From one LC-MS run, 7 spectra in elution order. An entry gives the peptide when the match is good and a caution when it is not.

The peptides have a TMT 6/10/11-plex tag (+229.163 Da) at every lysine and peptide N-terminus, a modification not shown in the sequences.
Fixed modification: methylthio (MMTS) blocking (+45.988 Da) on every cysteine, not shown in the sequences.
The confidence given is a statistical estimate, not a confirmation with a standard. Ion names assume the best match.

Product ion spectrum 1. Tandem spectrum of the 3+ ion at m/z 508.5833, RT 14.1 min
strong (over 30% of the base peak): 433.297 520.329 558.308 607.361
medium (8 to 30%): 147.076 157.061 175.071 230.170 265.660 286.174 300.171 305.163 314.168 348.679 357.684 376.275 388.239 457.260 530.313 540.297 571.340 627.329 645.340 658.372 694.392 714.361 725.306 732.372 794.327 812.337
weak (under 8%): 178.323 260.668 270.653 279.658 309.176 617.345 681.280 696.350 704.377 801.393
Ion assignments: SS-CO internal = 147.076, SS-H2O internal = 157.061, SS internal = 175.071, cleaved tag = 230.170, y3++ = 260.668, y1 = 376.275, b2 = 388.239, y2 = 433.297, b3-H3PO4 = 457.260, y3 = 520.329, b4-H3PO4 = 558.308, y4 = 607.361, b5-H3PO4 = 645.340, y5 = 694.392, b5-H2O = 725.306, b6-H3PO4 = 732.372, b6-H2O = 812.337
Rank 1: TGS[Phospho]TSSSSSGK
Conf.: 90%

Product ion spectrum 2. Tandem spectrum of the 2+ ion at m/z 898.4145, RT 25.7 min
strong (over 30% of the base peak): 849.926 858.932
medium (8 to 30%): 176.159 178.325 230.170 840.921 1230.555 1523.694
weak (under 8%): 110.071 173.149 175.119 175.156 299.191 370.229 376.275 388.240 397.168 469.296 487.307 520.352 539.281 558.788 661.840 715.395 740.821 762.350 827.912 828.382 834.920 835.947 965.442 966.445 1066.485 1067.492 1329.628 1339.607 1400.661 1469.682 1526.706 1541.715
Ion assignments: imm(H) = 110.071, y1 = 175.119, cleaved tag = 230.170, b2-H3PO4 = 370.229, b1 = 397.168, b3-H3PO4 = 469.296, a3 = 539.281, y8 = 828.382, y9 = 965.442, y10 = 1066.485
Rank 1: S[Phospho]AVYTHGSTAYSSR
Conf.: 80%
Next best: SAVY[Phospho]THGSTAYSSR [5%]

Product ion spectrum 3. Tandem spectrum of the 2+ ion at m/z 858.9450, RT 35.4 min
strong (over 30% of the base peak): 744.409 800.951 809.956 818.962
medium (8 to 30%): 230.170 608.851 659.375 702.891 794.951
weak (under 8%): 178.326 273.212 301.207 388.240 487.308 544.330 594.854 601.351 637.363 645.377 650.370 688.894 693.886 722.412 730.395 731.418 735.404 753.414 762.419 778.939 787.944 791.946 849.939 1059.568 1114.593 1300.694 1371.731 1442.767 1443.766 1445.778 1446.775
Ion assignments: cleaved tag = 230.170, a1 = 273.212, b1 = 301.207, b2 = 388.240, b3 = 487.308, b6++ = 544.330, b4 = 601.351, b7++ = 608.851, b8-H2O++ = 650.370, b8++ = 659.375, b9-H3PO4++ = 693.886, b5 = 730.395, b10-H3PO4++ = 744.409, prec-H3PO4++ = 809.956, prec-H2O++ = 849.939
Rank 1: ASVNEKETS[Phospho]TL
Conf.: 55%
Next best: ASVNEKET[Phospho]STL [20%]; ASVNEKETST[Phospho]L [20%]

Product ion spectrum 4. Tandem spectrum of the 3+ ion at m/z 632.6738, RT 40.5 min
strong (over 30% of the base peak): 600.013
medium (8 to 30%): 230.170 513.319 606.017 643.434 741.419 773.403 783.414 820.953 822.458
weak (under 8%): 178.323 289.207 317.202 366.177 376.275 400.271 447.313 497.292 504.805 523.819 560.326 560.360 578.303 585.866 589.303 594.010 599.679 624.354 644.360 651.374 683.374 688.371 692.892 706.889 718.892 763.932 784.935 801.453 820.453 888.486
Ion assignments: cleaved tag = 230.170, a1 = 289.207, b1 = 317.202, y1 = 376.275, y5++ = 400.271, y2 = 447.313, b3-H3PO4 = 497.292, y7-NH3++ = 504.805, y7++ = 513.319, b8-H3PO4++ = 578.303, prec-H3PO4+++ = 600.013, y4 = 643.434, b4-H3PO4 = 644.360, y9++ = 651.374, y10-H3PO4++ = 692.892, y11-H3PO4++ = 741.419, b5-H3PO4 = 773.403
Rank 1: SPT[Phospho]FEPERPVAK
Conf.: 99%

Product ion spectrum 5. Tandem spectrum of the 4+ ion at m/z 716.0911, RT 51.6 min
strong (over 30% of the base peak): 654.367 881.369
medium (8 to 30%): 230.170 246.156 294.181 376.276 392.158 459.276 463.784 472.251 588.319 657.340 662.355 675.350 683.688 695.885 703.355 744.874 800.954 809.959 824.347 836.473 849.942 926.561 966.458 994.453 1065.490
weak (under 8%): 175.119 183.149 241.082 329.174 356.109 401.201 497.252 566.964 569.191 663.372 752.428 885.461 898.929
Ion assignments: y1 = 175.119, cleaved tag = 230.170, y2 = 246.156, PLT[Phospho] internal = 392.158, b2 = 459.276, y6++ = 463.784, y4 = 472.251, b3 = 588.319, y10-H3PO4++ = 654.367, b4-H2O = 657.340, b4 = 675.350, y10++ = 703.355, y11-H3PO4++ = 744.874, b5 = 824.347, y13-H3PO4++ = 849.942, b6 = 881.369, y14-H3PO4++ = 885.461, y13++ = 898.929, y6 = 926.561, a7 = 966.458, b7 = 994.453, b8 = 1065.490
Rank 1: TQESCGIAPLT[Phospho]PSQS[Phospho]PKPEAR
Conf.: 80%
Next best: TQESCGIAPLT[Phospho]PS[Phospho]QSPKPEAR [15%]

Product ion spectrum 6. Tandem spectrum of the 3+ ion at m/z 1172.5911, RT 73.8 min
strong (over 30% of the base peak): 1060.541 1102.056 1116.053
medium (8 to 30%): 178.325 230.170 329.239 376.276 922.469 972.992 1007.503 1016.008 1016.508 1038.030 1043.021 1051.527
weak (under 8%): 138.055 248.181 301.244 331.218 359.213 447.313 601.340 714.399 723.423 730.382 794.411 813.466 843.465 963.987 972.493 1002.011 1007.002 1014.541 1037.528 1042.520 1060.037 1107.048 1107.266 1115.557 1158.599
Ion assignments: cleaved tag = 230.170, a1 = 301.244, b1 = 329.239, y1 = 376.276, y2 = 447.313, y4 = 723.423
Rank 1: VPTVPPRPGSSLS[Phospho]GSIENLES[Phospho]EAVFEAK
Conf.: 15%
Next best: VPTVPPRPGSSLSGS[Phospho]IENLES[Phospho]EAVFEAK [10%]; VPTVPPRPGSS[Phospho]LSGSIENLES[Phospho]EAVFEAK [10%]; VPTVPPRPGS[Phospho]SLSGSIENLES[Phospho]EAVFEAK [10%]; none of these [55%]

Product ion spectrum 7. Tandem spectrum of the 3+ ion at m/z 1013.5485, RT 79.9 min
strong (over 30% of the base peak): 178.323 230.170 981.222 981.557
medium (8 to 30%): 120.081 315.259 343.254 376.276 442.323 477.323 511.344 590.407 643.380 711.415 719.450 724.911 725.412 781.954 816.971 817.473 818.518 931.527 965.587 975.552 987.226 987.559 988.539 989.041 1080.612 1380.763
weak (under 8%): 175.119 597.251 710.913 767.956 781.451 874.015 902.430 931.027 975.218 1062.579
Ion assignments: imm(F) = 120.081, cleaved tag = 230.170, a1 = 315.259, b1 = 343.254, y1 = 376.276, b2 = 442.323, y2 = 477.323, b3-H3PO4 = 511.344, y3 = 590.407, b8-H3PO4++ = 643.380, y4 = 719.450, b9-H3PO4++ = 724.911, b9-H3PO4++ isotope = 725.412, b10-H3PO4++ = 781.451, b10-H3PO4++ isotope = 781.954, b11-H3PO4++ = 816.971, b11-H3PO4++ isotope = 817.473, y5 = 818.518, b13-H3PO4++ = 931.027, b13-H3PO4++ isotope = 931.527, y6 = 965.587, b14-H3PO4++ = 988.539, b14-H3PO4++ isotope = 989.041, y7 = 1080.612
Rank 1: LVS[Phospho]SESKNYIALDDFVELTK
Conf.: 75%
Next best: LVSS[Phospho]ESKNYIALDDFVELTK [15%]; LVSSES[Phospho]KNYIALDDFVELTK [5%]

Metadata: The sample was prepared from Mus musculus. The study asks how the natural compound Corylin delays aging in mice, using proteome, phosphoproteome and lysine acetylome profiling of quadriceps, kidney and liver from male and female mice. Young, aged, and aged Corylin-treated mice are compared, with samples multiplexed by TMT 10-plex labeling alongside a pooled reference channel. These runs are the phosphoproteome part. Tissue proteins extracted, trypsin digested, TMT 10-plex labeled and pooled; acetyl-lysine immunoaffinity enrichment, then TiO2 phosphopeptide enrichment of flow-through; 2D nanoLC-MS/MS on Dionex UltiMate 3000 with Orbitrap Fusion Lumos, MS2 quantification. Recorded for this sample: strain: C57BL/6J; material: quadriceps muscle; extract: TiO2 phosphopeptide enrichment (acetyl-lysine flow-through); sex: male; mixed groups: young, aged, aged + Corylin, pooled reference. Cleaved with trypsin. Recorded on Orbitrap Fusion Lumos.